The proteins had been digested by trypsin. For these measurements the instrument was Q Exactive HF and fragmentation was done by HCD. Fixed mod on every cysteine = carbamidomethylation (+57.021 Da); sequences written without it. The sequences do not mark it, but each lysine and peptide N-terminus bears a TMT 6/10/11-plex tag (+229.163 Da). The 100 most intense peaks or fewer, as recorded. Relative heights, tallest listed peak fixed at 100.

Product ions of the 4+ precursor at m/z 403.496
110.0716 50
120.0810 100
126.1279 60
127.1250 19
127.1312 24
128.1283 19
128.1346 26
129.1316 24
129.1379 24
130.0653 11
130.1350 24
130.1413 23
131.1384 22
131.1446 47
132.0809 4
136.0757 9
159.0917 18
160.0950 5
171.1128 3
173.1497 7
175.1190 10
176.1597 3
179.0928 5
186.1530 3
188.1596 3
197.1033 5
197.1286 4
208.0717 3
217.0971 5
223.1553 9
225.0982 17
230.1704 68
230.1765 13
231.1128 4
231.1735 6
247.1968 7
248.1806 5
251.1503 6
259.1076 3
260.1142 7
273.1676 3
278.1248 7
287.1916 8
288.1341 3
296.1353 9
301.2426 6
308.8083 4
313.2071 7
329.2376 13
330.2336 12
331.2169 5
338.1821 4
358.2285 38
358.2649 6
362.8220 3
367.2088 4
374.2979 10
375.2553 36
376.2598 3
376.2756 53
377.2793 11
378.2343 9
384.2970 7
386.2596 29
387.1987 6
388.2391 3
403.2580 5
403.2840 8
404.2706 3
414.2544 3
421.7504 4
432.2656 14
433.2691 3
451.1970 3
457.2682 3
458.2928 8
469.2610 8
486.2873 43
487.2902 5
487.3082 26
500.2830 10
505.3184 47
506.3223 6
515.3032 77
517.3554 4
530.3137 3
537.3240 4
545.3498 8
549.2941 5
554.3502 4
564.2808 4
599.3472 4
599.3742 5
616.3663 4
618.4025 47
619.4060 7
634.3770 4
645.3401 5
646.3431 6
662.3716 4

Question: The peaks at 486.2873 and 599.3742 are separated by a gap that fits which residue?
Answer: The step is 113.0869; leucine or isoleucine (L/I) has residue mass 113.0841 and matches it.

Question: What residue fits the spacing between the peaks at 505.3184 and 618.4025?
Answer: The separation is 113.0841, consistent with leucine or isoleucine (L/I) at residue mass 113.0841.

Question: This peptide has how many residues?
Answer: It contains 10 residues.

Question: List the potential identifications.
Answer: QQLVASHLEK
Match confidence: 0.99

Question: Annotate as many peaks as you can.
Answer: 110.0716 -> imm H, 126.1279 -> reporter, 127.1250 -> reporter, 127.1312 -> reporter, 128.1283 -> reporter, 128.1346 -> reporter, 129.1316 -> reporter, 129.1379 -> reporter, 130.1350 -> reporter, 130.1413 -> reporter, 131.1384 -> reporter, 131.1446 -> reporter, 230.1704 -> cleaved tag, 231.1735 -> cleaved tag isotope, 278.1248 -> int. ASH-H2O, 296.1353 -> int. ASH, 330.2336 -> a1, 338.1821 -> int. SHL, 358.2285 -> b1, 358.2649 -> y1-H2O, 376.2756 -> y1, 377.2793 -> y1 isotope, 378.2343 -> y4++, 421.7504 -> y5++, 457.2682 -> y6++, 458.2928 -> a2, 469.2610 -> b2-NH3, 486.2873 -> b2, 487.2902 -> b2 isotope, 487.3082 -> y2-H2O, 505.3184 -> y2, 506.3223 -> y2 isotope, 599.3742 -> b3, 618.4025 -> y3, 619.4060 -> y3 isotope

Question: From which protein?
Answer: Dynactin subunit 2 (DCTN2, Q13561), residues 147 to 156.